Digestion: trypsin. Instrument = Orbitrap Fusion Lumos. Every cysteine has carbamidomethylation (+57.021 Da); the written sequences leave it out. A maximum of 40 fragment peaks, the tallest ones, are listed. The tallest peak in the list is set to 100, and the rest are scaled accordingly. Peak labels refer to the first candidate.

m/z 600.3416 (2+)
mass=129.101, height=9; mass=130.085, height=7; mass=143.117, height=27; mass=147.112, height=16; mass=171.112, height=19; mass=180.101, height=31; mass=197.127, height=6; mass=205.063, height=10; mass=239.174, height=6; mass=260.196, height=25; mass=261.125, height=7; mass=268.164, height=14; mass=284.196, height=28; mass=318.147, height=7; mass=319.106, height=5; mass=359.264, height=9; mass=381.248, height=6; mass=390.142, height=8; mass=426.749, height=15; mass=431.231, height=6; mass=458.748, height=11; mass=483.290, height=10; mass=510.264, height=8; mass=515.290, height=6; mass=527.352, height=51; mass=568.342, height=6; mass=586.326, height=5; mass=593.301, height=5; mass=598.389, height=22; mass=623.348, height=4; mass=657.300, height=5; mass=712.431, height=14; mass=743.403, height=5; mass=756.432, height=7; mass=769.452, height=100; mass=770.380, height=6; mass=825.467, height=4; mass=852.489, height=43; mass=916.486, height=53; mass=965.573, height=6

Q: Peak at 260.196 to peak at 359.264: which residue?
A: Spacing 99.068 -> valine (V), residue mass 99.068.

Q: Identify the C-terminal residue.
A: K, that is, lysine.

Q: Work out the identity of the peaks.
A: {"147.112": "y_1", "260.196": "y_2", "359.264": "y_3", "527.352": "y_5", "598.389": "y_6", "712.431": "y_7", "769.452": "y_8", "916.486": "y_9", "458.748": "y_9++", "515.290": "y_10++", "171.112": "b_2", "284.196": "b_3", "431.231": "b_4", "770.380": "b_8", "129.101": "y_1-H2O", "130.085": "y_1-NH3", "852.489": "y_9-CH4SO", "426.749": "y_9-CH4SO++", "965.573": "y_10-CH4SO", "483.290": "y_10-CH4SO++", "143.117": "a_2", "568.342": "prec-CH4SO++", "205.063": "int. M(ox)G", "261.125": "int. IM(ox)", "268.164": "int. PAV", "318.147": "int. IM(ox)G", "319.106": "int. M(ox)GN", "381.248": "int. PAVL", "390.142": "int. M(ox)GNA"}

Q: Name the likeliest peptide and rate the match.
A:
  GLIM(ox)GNAPAVLK - 99%

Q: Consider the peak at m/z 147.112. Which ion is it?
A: Ion: y_1. m/z: 147.112. Corresponds to the last residue (K), charge 1+.